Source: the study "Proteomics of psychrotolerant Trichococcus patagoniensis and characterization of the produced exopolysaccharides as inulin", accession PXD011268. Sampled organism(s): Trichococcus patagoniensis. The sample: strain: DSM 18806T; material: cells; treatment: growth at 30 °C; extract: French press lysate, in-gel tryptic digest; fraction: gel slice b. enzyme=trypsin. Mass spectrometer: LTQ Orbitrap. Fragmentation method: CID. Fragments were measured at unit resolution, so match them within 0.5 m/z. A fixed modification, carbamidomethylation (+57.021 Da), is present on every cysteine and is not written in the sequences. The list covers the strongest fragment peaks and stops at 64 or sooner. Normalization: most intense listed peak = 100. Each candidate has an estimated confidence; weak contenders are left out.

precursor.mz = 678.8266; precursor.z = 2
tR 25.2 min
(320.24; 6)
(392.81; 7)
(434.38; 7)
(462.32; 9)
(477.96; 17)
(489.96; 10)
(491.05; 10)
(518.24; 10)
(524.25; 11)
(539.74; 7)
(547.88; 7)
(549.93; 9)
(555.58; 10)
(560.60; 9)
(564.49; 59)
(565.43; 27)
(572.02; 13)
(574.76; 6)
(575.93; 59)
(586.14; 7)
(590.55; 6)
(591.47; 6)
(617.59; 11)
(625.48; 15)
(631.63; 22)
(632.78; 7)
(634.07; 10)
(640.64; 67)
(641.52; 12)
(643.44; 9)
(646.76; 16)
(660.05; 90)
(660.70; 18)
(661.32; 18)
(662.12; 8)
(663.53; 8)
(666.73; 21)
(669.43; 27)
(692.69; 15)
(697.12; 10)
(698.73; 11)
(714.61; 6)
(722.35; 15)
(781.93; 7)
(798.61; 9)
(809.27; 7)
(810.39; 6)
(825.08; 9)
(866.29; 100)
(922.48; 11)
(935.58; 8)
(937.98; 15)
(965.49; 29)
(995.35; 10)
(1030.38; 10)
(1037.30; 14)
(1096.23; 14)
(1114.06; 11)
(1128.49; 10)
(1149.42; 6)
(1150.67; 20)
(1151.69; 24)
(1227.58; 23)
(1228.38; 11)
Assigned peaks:
y6: 518.24
y8 +FG: 722.35
y9 +S: 809.27
y10 +G: 866.29
y11 +V: 965.49
y12 +Y: 1128.49
y12^2: 564.49
b4: 491.05
Suggested sequence: VEYVGSFGDAAGGK
ID confidence: confident
PTMs: none; Formula: C60H89N15O21; Calculated mass: 1355.6357 Da; Precursor error: +2.1 ppm; Matched intensity: 22%; From protein: Nucleoside-binding protein (C8U37_10728, A0A2T5ILG2); Location: 203-216; Taxon: Trichococcus patagoniensis; Neutral mass: 1355.639 Da